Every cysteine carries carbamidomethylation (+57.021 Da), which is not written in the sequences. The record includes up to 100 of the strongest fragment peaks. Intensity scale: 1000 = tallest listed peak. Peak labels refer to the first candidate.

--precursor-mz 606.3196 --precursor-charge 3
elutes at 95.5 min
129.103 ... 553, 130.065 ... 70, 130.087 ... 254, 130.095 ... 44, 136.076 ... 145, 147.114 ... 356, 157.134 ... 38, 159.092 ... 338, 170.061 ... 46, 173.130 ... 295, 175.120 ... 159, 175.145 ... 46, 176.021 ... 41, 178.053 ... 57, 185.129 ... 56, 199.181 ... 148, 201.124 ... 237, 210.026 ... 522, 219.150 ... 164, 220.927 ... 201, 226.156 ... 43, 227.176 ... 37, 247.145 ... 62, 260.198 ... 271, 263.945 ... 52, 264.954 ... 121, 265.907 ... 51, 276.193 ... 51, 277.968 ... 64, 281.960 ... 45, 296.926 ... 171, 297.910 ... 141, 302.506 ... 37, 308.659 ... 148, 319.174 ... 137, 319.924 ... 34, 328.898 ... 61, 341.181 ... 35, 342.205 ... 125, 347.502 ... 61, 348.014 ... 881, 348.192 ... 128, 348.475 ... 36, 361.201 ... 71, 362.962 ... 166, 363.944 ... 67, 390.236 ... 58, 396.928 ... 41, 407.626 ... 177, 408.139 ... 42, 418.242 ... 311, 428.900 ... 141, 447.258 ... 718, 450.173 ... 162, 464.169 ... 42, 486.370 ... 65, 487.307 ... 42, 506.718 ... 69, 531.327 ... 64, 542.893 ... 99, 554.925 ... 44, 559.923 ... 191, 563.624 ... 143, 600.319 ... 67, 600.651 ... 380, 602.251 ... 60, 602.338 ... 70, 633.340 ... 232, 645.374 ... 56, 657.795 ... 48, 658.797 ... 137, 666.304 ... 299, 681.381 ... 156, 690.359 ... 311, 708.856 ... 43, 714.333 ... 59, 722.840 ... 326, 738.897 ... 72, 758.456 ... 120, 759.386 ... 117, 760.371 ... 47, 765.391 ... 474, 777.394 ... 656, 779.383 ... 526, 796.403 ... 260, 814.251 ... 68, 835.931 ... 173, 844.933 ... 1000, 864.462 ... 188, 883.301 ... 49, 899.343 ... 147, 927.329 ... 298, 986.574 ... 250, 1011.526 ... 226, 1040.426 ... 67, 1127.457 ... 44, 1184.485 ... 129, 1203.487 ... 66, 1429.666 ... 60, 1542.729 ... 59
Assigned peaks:
m/z 147.114: y1+
m/z 260.198: y2+
m/z 486.370: y4+
m/z 681.381: y11++
m/z 738.897: y12++
m/z 796.403: y13++
m/z 844.933: y14++
m/z 563.624: y14+++
m/z 226.156: b2+
m/z 341.181: b3+
m/z 666.304: b11++
m/z 722.840: b12++
m/z 779.383: b13++
m/z 835.931: b14++
m/z 129.103: y1-H2O+
m/z 130.087: y1-NH3+
m/z 657.795: b11-NH3++
m/z 714.333: b12-NH3++
m/z 600.319: p-H2O+++
m/z 600.651: p-NH3+++
m/z 342.205: DLL internal
m/z 136.076: immonium Y
ID: KPDDSYQRPEDLLLK (high)
Monoisotopic mass: 1815.9367 Da
Precursor mass error: +0.2 ppm
Explained intensity: 32%
Bonds covered: 8 of 14
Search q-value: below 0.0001
Residues the ladder does not order: S5-D11

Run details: The peptides come from proteins digested with trypsin. The measurements were made on Q Exactive.